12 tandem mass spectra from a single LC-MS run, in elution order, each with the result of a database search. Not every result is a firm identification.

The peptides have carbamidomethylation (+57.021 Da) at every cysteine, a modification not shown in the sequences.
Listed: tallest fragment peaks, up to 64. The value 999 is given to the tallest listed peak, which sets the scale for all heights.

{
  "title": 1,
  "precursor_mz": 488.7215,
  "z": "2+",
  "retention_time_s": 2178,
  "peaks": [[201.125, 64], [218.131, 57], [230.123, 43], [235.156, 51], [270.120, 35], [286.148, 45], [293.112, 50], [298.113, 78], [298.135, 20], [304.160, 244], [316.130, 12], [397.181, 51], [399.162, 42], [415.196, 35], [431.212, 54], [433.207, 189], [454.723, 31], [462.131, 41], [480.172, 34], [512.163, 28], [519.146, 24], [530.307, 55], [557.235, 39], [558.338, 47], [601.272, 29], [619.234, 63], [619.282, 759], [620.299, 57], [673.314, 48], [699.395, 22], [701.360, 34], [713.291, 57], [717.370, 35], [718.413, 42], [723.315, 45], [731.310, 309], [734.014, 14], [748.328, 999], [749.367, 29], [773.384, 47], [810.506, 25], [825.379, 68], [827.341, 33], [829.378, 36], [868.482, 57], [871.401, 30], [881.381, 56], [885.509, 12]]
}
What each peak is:
201.13	a2
286.15	y2-H2O
304.16	y2
316.13	internal-EW
415.20	y3-H2O
431.21	y6^2
433.21	y3
601.27	y4-H2O
619.28	y4
731.31	y5-NH3
748.33	y5
Match: DLEWEER
Estimated confidence: confident
Intensity explained: 64%

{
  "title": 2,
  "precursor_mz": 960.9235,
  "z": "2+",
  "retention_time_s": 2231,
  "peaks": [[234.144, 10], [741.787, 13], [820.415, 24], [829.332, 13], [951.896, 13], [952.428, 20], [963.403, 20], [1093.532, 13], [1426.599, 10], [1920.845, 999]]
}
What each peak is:
234.14	y2
820.42	y7
952.43	p-NH3^2
1093.53	y10
1920.85	p
Match: HENTCSVASDPNIDFSK
Estimated confidence: tentative

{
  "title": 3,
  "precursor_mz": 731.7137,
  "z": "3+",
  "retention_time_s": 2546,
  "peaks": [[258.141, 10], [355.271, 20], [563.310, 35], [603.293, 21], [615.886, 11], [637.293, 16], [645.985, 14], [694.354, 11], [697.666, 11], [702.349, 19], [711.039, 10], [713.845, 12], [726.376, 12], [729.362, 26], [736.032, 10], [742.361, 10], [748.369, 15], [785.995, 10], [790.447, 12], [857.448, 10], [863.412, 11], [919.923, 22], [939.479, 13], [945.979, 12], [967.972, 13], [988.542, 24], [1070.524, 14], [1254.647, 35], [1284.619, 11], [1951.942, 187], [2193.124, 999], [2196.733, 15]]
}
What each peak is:
355.27	b3
563.31	b10^2
603.29	y11^2
702.35	y13^2
790.45	b7
919.92	y17^2
939.48	y9
967.97	y18-NH3^2
988.54	b9
1254.65	b11
1951.94	y18
2193.12	p
Match: LKLNGTYPTHEGEVVSYGTK
Estimated confidence: fairly confident
Intensity explained: 85%

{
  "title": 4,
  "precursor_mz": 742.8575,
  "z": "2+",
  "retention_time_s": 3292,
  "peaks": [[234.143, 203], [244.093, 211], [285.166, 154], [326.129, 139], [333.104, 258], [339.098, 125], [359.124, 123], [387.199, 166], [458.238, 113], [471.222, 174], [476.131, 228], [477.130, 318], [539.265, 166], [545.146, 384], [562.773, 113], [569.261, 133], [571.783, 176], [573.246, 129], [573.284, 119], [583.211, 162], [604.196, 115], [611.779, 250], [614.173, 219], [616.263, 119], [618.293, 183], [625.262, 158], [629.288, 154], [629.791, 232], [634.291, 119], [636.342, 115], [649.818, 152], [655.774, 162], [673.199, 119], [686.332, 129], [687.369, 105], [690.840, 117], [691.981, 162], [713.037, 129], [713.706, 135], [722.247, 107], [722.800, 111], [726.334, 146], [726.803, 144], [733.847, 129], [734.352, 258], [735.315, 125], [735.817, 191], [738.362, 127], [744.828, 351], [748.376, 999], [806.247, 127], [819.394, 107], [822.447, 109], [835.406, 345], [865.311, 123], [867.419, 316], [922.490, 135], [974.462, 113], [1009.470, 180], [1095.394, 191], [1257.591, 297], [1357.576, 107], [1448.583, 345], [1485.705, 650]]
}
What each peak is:
234.14	y2
326.13	b3-NH3
471.22	b4
562.77	y10-H2O^2
571.78	y10^2
618.29	b5
629.29	y11^2
629.79	y11^2 M+1
733.85	p-H2O^2
734.35	p-NH3^2
867.42	y8
1257.59	y11
Match: NLDQFSM[Oxidation]NTALSK
Estimated confidence: fairly confident
Intensity explained: 19%

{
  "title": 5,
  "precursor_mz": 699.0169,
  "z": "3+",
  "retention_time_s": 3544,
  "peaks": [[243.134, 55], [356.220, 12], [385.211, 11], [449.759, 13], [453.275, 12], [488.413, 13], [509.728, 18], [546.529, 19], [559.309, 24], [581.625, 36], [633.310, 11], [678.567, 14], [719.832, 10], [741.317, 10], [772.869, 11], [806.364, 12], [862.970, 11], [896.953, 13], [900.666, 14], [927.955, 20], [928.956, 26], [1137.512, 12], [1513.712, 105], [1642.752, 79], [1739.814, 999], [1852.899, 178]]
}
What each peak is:
243.13	b2
356.22	b3
453.28	b4
559.31	y5
1513.71	y12
1642.75	y13
1739.81	y14
1852.90	y15
Match: EILPEYDEERVYPSDIK
Estimated confidence: fairly confident
Intensity explained: 84%

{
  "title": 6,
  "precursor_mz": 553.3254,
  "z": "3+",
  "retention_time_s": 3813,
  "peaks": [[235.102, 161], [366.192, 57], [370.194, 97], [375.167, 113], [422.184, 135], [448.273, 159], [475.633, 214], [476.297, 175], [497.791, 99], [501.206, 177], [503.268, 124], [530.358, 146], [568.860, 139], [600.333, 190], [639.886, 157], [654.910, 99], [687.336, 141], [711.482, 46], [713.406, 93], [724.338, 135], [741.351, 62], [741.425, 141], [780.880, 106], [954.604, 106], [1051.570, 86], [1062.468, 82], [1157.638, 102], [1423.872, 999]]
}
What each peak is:
375.17	internal-KMD
503.27	internal-KMDK
654.91	y12-H2O^2
711.48	y7
713.41	internal-PIKMDK
954.60	y9
1157.64	b10
1423.87	y13
Match: AYPIKMDKPLAGILK
Estimated confidence: fairly confident
Intensity explained: 39%

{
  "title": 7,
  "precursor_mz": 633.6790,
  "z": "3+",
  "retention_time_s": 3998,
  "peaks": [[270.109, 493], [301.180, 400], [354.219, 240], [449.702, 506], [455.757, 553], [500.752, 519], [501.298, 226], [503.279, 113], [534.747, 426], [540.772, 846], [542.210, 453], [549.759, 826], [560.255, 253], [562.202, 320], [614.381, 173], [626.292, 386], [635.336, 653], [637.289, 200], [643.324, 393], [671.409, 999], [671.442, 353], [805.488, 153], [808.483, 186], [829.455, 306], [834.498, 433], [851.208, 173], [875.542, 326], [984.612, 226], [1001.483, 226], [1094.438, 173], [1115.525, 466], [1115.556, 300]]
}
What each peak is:
449.70	b8-NH3^2
501.30	y5
542.21	b5-NH3
549.76	b10-NH3^2
614.38	y6
643.32	b12^2
671.41	y7
984.61	y10
1115.53	b10
Match: NNSDKIENLSIGLSIPGK
Estimated confidence: fairly confident
Intensity explained: 35%

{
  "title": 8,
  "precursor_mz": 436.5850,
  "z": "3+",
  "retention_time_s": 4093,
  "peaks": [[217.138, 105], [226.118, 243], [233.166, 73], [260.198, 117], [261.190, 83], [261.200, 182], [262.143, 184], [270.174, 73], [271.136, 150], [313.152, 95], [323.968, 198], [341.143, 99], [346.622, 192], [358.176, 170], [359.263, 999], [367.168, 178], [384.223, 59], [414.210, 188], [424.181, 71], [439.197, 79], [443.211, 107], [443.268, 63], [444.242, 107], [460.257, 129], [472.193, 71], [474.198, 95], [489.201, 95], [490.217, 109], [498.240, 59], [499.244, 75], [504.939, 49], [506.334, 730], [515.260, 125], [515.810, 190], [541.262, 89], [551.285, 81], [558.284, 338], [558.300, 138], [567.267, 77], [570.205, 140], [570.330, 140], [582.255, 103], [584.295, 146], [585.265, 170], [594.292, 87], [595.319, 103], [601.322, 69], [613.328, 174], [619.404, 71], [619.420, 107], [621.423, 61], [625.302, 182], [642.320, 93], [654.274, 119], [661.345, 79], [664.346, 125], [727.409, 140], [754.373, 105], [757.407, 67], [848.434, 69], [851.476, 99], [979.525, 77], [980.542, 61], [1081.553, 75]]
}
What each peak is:
260.20	y2
271.14	b5-NH3^2
359.26	y3
444.24	b4
474.20	internal-DNML
506.33	y4
541.26	b5-NH3
558.28	b5
619.42	y5
979.53	y8
Match: SIKDNMLFVLK
Estimated confidence: confident
Intensity explained: 31%

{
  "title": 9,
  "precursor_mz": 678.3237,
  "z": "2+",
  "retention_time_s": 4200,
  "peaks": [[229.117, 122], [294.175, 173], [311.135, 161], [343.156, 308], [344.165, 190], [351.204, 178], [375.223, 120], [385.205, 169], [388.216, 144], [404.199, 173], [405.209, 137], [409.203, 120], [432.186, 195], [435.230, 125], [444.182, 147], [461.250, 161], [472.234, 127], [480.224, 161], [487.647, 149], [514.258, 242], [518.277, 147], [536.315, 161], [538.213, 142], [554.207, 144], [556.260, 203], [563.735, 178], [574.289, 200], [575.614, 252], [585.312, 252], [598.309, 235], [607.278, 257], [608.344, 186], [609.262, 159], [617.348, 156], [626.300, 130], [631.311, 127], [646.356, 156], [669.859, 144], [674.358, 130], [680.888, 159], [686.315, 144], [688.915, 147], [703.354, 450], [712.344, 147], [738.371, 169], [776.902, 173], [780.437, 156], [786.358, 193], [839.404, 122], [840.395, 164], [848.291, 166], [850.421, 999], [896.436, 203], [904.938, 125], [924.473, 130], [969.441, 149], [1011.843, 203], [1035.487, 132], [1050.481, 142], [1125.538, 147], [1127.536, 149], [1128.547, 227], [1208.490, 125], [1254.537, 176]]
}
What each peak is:
229.12	b2
343.16	b3
686.32	y5-NH3
703.35	y5
850.42	y6
1127.54	y8
Match: IDNYFWLNDR
Estimated confidence: fairly confident
Intensity explained: 18%

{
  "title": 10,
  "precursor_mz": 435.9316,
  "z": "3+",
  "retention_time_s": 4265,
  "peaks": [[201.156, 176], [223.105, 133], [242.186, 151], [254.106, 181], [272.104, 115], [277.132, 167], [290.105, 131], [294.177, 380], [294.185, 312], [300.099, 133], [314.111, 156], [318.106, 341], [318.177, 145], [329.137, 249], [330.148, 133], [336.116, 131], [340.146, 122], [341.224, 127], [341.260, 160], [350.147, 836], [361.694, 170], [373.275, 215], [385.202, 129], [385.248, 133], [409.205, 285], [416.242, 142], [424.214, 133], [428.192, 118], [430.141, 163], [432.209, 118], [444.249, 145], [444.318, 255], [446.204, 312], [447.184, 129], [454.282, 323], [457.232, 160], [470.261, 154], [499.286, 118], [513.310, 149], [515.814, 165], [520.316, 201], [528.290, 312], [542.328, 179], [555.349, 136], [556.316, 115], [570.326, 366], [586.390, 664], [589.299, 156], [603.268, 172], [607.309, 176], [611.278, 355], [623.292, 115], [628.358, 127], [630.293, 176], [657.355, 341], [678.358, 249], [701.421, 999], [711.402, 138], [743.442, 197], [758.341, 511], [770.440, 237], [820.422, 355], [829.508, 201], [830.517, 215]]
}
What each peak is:
242.19	y2-H2O
294.19	b5-H2O^2
373.28	y3
444.32	y4
586.39	y6
701.42	y7
829.51	y8
830.52	y8 M+1
Match: LYSLKDAAALLK
Estimated confidence: fairly confident
Intensity explained: 21%

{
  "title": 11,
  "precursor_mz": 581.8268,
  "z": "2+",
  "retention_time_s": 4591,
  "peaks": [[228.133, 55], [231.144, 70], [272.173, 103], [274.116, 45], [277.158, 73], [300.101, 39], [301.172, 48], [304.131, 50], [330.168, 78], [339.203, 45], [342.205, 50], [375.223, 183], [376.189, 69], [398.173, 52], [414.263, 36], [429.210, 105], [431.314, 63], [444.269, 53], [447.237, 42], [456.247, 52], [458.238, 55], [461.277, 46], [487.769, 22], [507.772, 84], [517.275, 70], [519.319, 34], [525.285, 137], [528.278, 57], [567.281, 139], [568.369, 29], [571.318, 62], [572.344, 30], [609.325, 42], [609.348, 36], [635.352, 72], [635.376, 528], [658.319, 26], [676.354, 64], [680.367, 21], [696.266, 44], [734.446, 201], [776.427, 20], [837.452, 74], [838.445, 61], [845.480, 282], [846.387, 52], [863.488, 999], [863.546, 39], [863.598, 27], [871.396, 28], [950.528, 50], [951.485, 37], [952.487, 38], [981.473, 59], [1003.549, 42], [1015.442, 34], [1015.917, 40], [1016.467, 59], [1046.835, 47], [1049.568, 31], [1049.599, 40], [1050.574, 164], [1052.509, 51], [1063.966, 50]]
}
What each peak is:
272.17	a2
375.22	y3
376.19	internal-EVF
429.21	b3
525.29	y8^2
528.28	b4
635.38	y5
734.45	y6
845.48	y7-H2O
863.49	y7
1049.57	y8
Match: LWEVFLVEK
Estimated confidence: confident
Intensity explained: 50%

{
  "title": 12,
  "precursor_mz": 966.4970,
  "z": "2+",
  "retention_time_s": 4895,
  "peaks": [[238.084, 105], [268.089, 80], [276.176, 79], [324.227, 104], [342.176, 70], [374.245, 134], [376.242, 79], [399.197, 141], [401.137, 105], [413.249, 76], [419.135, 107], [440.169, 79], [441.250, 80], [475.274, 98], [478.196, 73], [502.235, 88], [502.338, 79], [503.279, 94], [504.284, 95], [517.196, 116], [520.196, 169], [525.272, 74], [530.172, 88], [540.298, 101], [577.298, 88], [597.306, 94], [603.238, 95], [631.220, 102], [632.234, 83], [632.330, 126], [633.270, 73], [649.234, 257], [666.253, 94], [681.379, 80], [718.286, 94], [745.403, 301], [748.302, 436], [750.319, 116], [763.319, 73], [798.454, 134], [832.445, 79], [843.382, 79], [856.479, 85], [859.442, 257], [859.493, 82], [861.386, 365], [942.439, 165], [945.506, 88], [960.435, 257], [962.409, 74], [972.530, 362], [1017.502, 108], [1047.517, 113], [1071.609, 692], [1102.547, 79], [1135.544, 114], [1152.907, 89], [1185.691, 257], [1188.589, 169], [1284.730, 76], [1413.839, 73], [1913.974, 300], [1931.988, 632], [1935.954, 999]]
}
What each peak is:
374.25	y3
401.14	b4-H2O
419.14	b4
503.28	y4
520.20	b5
631.22	b6-H2O
632.33	y5
649.23	b6
745.40	y6
748.30	b7
843.38	b8-H2O
861.39	b8
942.44	b9-H2O
960.44	b9
972.53	y8
1071.61	y9
1931.99	p
Match: SDTDTEVLVNLIEEVQK
Estimated confidence: confident
Intensity explained: 43%

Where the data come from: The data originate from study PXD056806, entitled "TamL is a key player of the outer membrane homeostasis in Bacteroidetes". Biological source: Flavobacterium johnsoniae. Conditions of this sample: medium: CYE medium. Cleavage enzyme: trypsin. These spectra were measured on timsTOF Pro.